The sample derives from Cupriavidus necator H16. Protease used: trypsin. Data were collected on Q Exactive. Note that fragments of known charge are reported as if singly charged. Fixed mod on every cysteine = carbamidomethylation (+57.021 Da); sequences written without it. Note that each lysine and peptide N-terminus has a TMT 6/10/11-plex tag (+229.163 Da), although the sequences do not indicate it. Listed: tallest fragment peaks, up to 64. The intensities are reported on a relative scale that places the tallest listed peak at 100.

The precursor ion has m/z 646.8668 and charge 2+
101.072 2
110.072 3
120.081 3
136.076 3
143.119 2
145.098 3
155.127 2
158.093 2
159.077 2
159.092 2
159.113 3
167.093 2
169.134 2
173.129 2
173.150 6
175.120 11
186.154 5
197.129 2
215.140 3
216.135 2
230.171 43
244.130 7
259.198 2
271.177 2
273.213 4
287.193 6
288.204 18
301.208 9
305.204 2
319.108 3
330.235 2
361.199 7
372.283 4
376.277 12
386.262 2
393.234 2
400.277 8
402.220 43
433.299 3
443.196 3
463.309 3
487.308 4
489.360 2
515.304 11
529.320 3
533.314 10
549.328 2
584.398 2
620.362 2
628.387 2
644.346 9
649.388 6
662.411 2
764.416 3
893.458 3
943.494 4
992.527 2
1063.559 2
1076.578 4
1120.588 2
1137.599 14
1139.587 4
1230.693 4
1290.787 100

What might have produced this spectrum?
AVEDWSK
Assignment confidence: 0.99

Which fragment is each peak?
ion	m/z
immonium W	159.09
intact tag	230.17
a1	273.21
b1	301.21
a2	372.28
y1	376.28
b2	400.28
y2	463.31
b3	529.32
b4	644.35
y3	649.39
y4	764.42
y5	893.46
y6	992.53

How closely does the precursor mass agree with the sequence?
Error in ppm: +1.0 (calculated m/z 646.8662).

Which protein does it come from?
NAD-glutamate dehydrogenase (gudB, Q0KBX7), residues 190 to 196.

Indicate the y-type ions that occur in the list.
y1, y2, y3, y4, y5 and y6.